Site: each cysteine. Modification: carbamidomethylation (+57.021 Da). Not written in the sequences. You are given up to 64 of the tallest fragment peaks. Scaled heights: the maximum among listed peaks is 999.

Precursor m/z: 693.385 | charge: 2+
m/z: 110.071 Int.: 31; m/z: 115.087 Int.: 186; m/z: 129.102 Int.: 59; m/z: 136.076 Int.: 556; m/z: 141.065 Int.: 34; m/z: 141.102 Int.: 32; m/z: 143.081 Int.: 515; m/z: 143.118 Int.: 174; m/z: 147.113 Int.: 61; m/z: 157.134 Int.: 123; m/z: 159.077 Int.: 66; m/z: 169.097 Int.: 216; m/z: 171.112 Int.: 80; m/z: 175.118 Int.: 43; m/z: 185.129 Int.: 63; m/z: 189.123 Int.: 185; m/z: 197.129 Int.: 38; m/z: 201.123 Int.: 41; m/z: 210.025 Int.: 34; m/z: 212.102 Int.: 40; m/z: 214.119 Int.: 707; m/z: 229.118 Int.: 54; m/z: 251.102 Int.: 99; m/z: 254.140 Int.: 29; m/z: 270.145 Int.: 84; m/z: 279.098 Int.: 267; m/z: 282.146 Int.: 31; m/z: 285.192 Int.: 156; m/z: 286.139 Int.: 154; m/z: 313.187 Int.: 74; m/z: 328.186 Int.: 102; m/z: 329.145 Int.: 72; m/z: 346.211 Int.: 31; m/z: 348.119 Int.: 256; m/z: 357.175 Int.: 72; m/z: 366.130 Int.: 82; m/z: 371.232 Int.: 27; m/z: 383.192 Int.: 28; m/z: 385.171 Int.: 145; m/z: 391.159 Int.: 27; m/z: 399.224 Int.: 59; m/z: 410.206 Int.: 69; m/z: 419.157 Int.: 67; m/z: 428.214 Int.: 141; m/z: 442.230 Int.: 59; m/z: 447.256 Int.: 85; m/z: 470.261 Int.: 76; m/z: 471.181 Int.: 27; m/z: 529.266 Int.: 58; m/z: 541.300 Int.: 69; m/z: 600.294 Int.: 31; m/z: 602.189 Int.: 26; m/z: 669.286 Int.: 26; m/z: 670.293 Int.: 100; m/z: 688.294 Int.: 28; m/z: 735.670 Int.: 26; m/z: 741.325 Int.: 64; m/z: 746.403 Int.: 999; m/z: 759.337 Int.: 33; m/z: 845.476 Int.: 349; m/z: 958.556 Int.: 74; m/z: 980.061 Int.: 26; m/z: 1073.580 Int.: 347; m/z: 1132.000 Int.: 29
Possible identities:
  AAAVN[Deamidated]IVPTTTGAAK - 99%
Explained intensity: 60%
Measured neutral mass: 1384.755 Da
Order not shown by the fragments: P8-T10, G12-A14
Matched peaks:
m/z: 110.071 Int.: 31 <unassigned>; m/z: 115.087 Int.: 186 <a2>; m/z: 129.102 Int.: 59 <y1-H2O>; m/z: 136.076 Int.: 556 <unassigned>; m/z: 141.065 Int.: 34 <int TG-H2O>; m/z: 141.102 Int.: 32 <unassigned>; m/z: 143.081 Int.: 515 <b2>; m/z: 143.118 Int.: 174 <int AV-CO>; m/z: 147.113 Int.: 61 <y1>; m/z: 157.134 Int.: 123 <unassigned>; m/z: 159.077 Int.: 66 <int TG>; m/z: 169.097 Int.: 216 <unassigned>; m/z: 171.112 Int.: 80 <int AV>; m/z: 175.118 Int.: 43 <unassigned>; m/z: 185.129 Int.: 63 <unassigned>; m/z: 189.123 Int.: 185 <unassigned>; m/z: 197.129 Int.: 38 <int VP>; m/z: 201.123 Int.: 41 <y2-NH3>; m/z: 210.025 Int.: 34 <unassigned>; m/z: 212.102 Int.: 40 <unassigned>; m/z: 214.119 Int.: 707 <b3>; m/z: 229.118 Int.: 54 <int N[Deamidated]I>; m/z: 251.102 Int.: 99 <unassigned>; m/z: 254.140 Int.: 29 <unassigned>; m/z: 270.145 Int.: 84 <unassigned>; m/z: 279.098 Int.: 267 <unassigned>; m/z: 282.146 Int.: 31 <unassigned>; m/z: 285.192 Int.: 156 <a4>; m/z: 286.139 Int.: 154 <int AVN[Deamidated]>; m/z: 313.187 Int.: 74 <b4>; m/z: 328.186 Int.: 102 <int VN[Deamidated]I>; m/z: 329.145 Int.: 72 <unassigned>; m/z: 346.211 Int.: 31 <y4>; m/z: 348.119 Int.: 256 <unassigned>; m/z: 357.175 Int.: 72 <int AAVN[Deamidated]>; m/z: 366.130 Int.: 82 <unassigned>; m/z: 371.232 Int.: 27 <unassigned>; m/z: 383.192 Int.: 28 <unassigned>; m/z: 385.171 Int.: 145 <unassigned>; m/z: 391.159 Int.: 27 <unassigned>; m/z: 399.224 Int.: 59 <int AVN[Deamidated]I>; m/z: 410.206 Int.: 69 <b5-H2O>; m/z: 419.157 Int.: 67 <unassigned>; m/z: 428.214 Int.: 141 <b5>; m/z: 442.230 Int.: 59 <unassigned>; m/z: 447.256 Int.: 85 <y5>; m/z: 470.261 Int.: 76 <unassigned>; m/z: 471.181 Int.: 27 <unassigned>; m/z: 529.266 Int.: 58 <unassigned>; m/z: 541.300 Int.: 69 <b6>; m/z: 600.294 Int.: 31 <unassigned>; m/z: 602.189 Int.: 26 <unassigned>; m/z: 669.286 Int.: 26 <unassigned>; m/z: 670.293 Int.: 100 <unassigned>; m/z: 688.294 Int.: 28 <unassigned>; m/z: 735.670 Int.: 26 <unassigned>; m/z: 741.325 Int.: 64 <unassigned>; m/z: 746.403 Int.: 999 <y8>; m/z: 759.337 Int.: 33 <unassigned>; m/z: 845.476 Int.: 349 <y9>; m/z: 958.556 Int.: 74 <y10>; m/z: 980.061 Int.: 26 <unassigned>; m/z: 1073.580 Int.: 347 <y11>; m/z: 1132.000 Int.: 29 <unassigned>

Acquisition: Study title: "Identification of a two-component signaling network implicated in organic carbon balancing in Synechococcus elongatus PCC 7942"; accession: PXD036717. In terms of species, the sample is from Synechococcus elongatus PCC 7942 = FACHB-805. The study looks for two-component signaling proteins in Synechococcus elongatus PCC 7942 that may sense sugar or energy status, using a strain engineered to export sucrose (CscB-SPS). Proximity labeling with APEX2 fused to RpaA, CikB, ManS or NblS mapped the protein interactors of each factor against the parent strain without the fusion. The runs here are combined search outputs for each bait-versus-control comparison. Proteolysis was carried out with trypsin. Mass spectrometer used: Q Exactive. Note that fragments of known charge are reported as if singly charged.